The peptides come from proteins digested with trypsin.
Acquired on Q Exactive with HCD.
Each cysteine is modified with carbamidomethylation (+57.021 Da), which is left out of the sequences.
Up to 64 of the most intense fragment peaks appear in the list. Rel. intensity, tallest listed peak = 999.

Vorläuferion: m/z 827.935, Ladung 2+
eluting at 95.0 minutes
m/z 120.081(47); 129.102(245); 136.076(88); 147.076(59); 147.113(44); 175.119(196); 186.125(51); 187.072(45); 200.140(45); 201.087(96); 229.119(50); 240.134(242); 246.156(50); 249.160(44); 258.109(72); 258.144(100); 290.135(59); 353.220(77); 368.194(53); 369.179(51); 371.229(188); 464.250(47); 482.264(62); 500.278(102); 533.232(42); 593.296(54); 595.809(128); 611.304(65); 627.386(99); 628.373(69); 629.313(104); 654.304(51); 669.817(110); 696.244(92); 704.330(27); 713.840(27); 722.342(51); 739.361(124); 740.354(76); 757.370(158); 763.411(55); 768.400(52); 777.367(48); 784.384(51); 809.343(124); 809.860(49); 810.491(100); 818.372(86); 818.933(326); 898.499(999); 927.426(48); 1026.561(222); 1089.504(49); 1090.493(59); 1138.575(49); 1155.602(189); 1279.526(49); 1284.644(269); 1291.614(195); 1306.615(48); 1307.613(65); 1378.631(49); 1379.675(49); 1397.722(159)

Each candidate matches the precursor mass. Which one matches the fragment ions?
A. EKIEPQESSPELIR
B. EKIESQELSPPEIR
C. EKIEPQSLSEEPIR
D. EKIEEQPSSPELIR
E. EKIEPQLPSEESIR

Choose D, EKIEEQPSSPELIR. Matching the b and y ions to the spectrum gives 9 for A, 8 for B, 8 for C, 13 for D and 8 for E.

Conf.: 99%
Fragment matches:
898.50	y8
818.93	precursor-H2O^2
1284.64	y11
240.13	b2-H2O
1026.56	y9
175.12	y1
1155.60	y10
371.23	b3
1397.72	y12
757.37	b6
739.36	b6-H2O
629.31	b5
500.28	b4
258.14	b2
627.39	y5
353.22	b3-H2O
740.35	b6-NH3
258.11	int. EQ
611.30	b5-H2O
482.26	b4-H2O
763.41	y13^2
369.18	int. PSSP
1138.58	y10-NH3